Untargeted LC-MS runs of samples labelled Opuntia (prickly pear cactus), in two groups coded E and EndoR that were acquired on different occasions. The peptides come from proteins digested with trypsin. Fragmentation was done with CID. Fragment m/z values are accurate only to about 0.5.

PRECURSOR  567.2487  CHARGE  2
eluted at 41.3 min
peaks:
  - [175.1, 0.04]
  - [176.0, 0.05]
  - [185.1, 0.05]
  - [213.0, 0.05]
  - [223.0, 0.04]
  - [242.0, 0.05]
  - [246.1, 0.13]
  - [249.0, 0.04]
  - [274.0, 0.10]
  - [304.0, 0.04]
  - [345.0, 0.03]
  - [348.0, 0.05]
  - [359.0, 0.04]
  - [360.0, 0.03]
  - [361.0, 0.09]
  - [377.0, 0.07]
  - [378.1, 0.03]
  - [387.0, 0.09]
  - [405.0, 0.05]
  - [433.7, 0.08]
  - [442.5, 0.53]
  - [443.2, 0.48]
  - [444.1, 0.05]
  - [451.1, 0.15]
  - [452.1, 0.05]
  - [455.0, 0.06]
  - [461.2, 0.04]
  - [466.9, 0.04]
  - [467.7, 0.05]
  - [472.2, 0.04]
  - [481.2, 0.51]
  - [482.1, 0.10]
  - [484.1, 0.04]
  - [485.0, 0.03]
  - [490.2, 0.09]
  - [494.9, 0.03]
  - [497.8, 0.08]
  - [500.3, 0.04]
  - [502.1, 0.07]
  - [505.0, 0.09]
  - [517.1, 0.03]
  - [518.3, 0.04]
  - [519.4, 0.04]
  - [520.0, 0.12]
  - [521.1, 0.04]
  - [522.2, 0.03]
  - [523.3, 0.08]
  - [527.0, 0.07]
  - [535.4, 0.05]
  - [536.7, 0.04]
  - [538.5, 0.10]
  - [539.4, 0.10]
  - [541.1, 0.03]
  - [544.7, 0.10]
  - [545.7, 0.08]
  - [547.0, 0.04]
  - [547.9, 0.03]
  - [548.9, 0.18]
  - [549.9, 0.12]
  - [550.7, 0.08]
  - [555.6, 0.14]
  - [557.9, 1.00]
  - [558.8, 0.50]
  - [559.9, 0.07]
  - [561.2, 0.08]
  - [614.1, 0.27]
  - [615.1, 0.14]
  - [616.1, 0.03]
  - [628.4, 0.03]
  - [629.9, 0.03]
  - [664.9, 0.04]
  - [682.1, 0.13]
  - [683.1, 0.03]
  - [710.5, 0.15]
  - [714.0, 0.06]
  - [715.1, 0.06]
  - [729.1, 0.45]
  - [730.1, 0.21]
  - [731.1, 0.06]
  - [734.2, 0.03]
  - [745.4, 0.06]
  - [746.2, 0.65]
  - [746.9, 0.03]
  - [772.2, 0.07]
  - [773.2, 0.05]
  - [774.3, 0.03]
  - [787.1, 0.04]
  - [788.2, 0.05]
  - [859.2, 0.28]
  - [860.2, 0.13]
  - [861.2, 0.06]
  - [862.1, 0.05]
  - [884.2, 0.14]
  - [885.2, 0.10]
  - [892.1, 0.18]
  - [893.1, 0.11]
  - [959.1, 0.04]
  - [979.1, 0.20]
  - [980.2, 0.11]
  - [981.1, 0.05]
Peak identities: y2 = 304.0 | y3 = 451.1 | y4 = 614.1 | y5 = 729.1 | y6 = 892.1 | y7 = 979.1 | y7(2+) = 490.2 | y8(2+) = 538.5 | b3 = 242.0 | b4 = 405.0 | b5 = 520.0 | b8 = 959.1 | y7-H2O(2+) = 481.2 | b4-H2O = 387.0 | prec-H2O(2+) = 557.9 | y3 M+1 = 452.1 | b5 M+1 = 521.1 | y4 M+1 = 615.1 | y5 M+1 = 730.1 | y6 M+1 = 893.1 | y7 M+1 = 980.2
Top hit: GPSYDYFER
Estimated confidence: 99%
Mods: none
Precursor error: +0.3 ppm
Bond coverage: 8 of 8
Order not fixed by the main ion series: none